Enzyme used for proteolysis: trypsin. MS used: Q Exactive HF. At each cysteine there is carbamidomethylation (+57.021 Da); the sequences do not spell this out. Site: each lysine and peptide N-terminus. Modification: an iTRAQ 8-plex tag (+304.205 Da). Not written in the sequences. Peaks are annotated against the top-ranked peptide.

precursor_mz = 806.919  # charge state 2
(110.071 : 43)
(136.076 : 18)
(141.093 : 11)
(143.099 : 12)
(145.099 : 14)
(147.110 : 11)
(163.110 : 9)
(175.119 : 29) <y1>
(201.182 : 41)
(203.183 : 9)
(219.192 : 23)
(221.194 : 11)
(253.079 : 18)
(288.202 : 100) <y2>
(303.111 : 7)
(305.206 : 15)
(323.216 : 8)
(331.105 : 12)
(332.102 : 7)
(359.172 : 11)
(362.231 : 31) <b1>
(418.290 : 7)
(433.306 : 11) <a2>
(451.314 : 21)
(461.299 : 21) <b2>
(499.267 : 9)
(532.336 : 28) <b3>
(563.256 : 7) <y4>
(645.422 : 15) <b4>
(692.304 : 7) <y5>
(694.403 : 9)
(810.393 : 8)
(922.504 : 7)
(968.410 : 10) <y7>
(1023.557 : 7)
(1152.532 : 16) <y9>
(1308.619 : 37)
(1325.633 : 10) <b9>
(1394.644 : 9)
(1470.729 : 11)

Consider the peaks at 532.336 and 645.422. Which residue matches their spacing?
Observed 113.086, residue mass 113.084, matched to leucine or isoleucine (L/I).

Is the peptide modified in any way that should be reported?
No, none to report.

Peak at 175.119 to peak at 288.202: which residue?
Between the peaks lies a gap of 113.083, matching leucine or isoleucine (L/I), for which the residue mass is 113.084.

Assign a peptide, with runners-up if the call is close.
#1 GVAIFEECDIR - secure

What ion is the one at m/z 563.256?
m/z 563.256 represents y4, namely the last 4 residues (CDIR), charge 1+.

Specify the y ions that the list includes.
y1, y2, y4, y5, y7 and y9.

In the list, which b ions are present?
b1, b2, b3, b4 and b9.

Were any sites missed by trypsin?
There are none.